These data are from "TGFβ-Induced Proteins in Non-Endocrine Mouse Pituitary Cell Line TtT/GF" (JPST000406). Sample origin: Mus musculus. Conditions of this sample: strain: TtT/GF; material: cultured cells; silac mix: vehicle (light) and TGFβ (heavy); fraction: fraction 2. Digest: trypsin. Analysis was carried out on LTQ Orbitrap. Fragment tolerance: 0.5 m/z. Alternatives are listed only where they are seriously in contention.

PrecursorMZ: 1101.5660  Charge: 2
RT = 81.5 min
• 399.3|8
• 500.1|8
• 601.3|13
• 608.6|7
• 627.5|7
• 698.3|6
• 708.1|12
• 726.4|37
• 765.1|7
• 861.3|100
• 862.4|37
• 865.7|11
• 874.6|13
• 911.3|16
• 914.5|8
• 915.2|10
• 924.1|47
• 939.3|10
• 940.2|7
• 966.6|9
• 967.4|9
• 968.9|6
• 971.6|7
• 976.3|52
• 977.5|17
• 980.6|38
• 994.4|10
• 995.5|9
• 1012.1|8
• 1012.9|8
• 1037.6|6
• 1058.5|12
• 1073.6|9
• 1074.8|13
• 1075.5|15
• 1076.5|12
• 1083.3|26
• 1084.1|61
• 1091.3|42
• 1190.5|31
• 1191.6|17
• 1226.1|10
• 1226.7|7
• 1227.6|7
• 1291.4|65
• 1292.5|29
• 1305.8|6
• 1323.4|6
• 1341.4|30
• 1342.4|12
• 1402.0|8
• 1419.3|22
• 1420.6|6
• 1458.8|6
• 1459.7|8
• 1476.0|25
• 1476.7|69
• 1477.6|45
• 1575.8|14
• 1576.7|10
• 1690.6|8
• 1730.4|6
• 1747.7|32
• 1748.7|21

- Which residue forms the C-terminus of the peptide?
  It is lysine (K).

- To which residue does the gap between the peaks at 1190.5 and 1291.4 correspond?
  With a residue mass of 101.0, threonine (T) matches the gap of 100.9.

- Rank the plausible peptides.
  {"EILVGDVGQTVDDPYTTFVK(+6.02)": "99%"}

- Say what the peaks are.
  y3+ at 399.3 | y4+ at 500.1 | y5+ at 601.3 | y7+ at 861.3 | y8+ at 976.3 | y9+ at 1091.3 | y10+ at 1190.5 | y11+ at 1291.4 | y12+ at 1419.3 | y13+ at 1476.7 | y14+ at 1575.8 | y15+ at 1690.6 | y16+ at 1747.7 | y16++ at 874.6 | y17++ at 924.1 | y18++ at 980.6 | b7+ at 726.4 | b9+ at 911.3 | b13+ at 1341.4 | y13-NH3+ at 1459.7 | y18-H2O++ at 971.6 | b7-H2O+ at 708.1 | b8-H2O+ at 765.1 | b10-H2O+ at 994.4 | b13-H2O+ at 1323.4 | b14-H2O+ at 1420.6 | a7+ at 698.3 | a11+ at 1083.3 | y7+ 13C at 862.4 | y8+ 13C at 977.5 | y10+ 13C at 1191.6 | y11+ 13C at 1292.5 | b13+ 13C at 1342.4 | y13+ 13C at 1477.6 | y14+ 13C at 1576.7 | y16+ 13C at 1748.7

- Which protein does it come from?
  Cofilin-1 (Cfl1, P18760), residues 54 to 73.

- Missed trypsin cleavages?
  It has none.